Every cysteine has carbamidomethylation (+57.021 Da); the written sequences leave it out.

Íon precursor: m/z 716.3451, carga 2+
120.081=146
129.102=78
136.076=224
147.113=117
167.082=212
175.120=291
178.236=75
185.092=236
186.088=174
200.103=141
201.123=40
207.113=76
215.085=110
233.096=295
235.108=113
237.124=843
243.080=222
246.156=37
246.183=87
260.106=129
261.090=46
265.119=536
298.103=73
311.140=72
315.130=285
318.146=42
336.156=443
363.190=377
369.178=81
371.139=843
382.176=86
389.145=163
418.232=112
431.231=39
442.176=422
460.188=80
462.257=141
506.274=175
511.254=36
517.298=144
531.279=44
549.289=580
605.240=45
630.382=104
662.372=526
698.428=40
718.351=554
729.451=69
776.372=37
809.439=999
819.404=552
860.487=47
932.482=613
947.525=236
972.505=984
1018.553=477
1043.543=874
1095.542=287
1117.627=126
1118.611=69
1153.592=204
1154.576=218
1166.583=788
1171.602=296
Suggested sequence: EMQAYFLSVSEK
Conf.: high, 99%
Other contenders: none in contention
PTMs: none
Calculated mass: 1430.6752 Da
Backbone bonds with an ion: 9 of 11
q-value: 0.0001
From protein: DNA topoisomerase I (LOC113493278, A0A7E5VFB6)
Location: 457-468
Species: Trichoplusia ni
Peak annotations: immonium F 120.081 | y1-H2O 129.102 | immonium Y 136.076 | y1 147.113 | internal QA 200.103 | internal LS 201.123 | internal AY-CO 207.113 | a2 233.096 | internal AY 235.108 | b2-H2O 243.080 | internal MQ 260.106 | b2 261.090 | internal YF 311.140 | y3 363.190 | b3-H2O 371.139 | internal AYF 382.176 | b3 389.145 | b4-H2O 442.176 | b4 460.188 | y4 462.257 | internal YFLS 511.254 | y5-H2O 531.279 | y5 549.289 | b5-H2O 605.240 | y6 662.372 | y7 809.439 | y8 972.505 | y9 1043.543 | y10-H2O 1153.592 | y10-NH3 1154.576 | y10 1171.602

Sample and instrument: The study's record names Spodoptera frugiperda and Trichoplusia ni. Sample details: strain: High Five; material: cells; extract: tryptic peptides, high pH reversed-phase prefractionated; method: MaxQuant Andromeda peak list, HCD FTMS. The peptides come from proteins digested with trypsin. Peaks come from MaxQuant's processed lists, in which most multiply charged fragments are given as 1+.